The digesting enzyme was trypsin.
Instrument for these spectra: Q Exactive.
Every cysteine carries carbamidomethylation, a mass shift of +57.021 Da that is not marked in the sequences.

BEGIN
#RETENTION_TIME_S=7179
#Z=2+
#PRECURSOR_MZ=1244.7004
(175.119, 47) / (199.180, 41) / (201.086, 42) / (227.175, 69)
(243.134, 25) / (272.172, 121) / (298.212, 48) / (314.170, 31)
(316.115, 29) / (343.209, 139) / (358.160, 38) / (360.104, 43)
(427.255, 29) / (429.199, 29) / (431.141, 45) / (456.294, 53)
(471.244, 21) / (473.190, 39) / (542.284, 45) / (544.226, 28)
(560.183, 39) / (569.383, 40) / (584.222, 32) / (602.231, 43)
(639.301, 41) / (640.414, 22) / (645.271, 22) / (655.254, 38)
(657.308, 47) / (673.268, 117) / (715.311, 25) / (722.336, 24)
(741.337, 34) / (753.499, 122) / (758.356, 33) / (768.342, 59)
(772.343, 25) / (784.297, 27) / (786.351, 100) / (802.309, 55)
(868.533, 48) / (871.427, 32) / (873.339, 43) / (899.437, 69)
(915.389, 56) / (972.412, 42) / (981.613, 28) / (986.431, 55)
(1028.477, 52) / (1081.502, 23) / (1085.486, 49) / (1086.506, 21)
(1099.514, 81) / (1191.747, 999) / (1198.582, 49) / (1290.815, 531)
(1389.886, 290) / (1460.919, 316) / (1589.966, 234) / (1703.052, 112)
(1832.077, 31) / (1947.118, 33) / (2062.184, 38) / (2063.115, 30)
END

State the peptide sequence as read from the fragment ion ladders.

In neutral form, the 2+ precursor at m/z 1244.7004 has a mass of 2487.386 Da.

y ladder from the C-terminus, baseline water + proton = 19.018:
y1 175.119: +156.101 = R
y2 272.172: +97.053 = P
y3 343.209: +71.037 = A
y4 456.294: +113.085 = L/I
y5 569.383: +113.089 = L/I
y6 640.414: +71.031 = A
y7 753.499: +113.085 = L/I
y8 868.533: +115.034 = D
y9 981.613: +113.080 = L/I
y11 1191.747: +210.134 = maybe L/I + P; order not shown
y12 1290.815: +99.068 = V
y13 1389.886: +99.071 = V
y14 1460.919: +71.033 = A
y15 1589.966: +129.047 = E
y16 1703.052: +113.086 = L/I
y17 1832.077: +129.025 = E
y18 1947.118: +115.041 = D
From the final y ion to the full peptide (MH+): 541.28 = residues left unassigned

Series: b; read from: N-terminus; start: a proton (1.007):
b2 227.175: +226.168 = a gap consistent with L/I + L/I
b3 298.212: +71.037 = A
b4 427.255: +129.043 = E
b5 542.284: +115.029 = D
b6 657.308: +115.024 = D
b7 786.351: +129.043 = E
b8 899.437: +113.086 = L/I
b9 1028.477: +129.040 = E
b10 1099.514: +71.037 = A
b11 1198.582: +99.068 = V

These steps get as far as <gap 226.168>AEDDELEAVV<gap 210.134>LDLALLAPR, leaving the gaps open. L is written for L/I.

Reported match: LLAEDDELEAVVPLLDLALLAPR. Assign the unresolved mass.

- LL: calculated 226.168, observed 226.168
- PL: calculated 210.137, observed 210.134
The peptide's calculated mass is 2487.384 Da.

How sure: high, 99%
Ions assigned: 175.119 y1 | 199.180 a2 | 201.086 int(AE) | 227.175 b2 | 243.134 int(EL) | 272.172 y2 | 298.212 b3 | 314.170 int(LAE) | 316.115 int(AED) | 343.209 y3 | 358.160 int(DEL) | 360.104 int(EDD) | 427.255 b4 | 429.199 int(LAED) | 431.141 int(AEDD) | 456.294 y4 | 473.190 int(DDEL) | 542.284 b5 | 569.383 y5 | 639.301 b6-H2O | 640.414 y6 | 657.308 b6 | 753.499 y7 | 758.356 a7 | 768.342 b7-H2O | 786.351 b7 | 868.533 y8 | 899.437 b8 | 981.613 y9 | 1028.477 b9 | 1081.502 b10-H2O | 1099.514 b10 | 1191.747 y11 | 1198.582 b11 | 1290.815 y12 | 1389.886 y13 | 1460.919 y14 | 1589.966 y15 | 1703.052 y16 | 1832.077 y17 | 1947.118 y18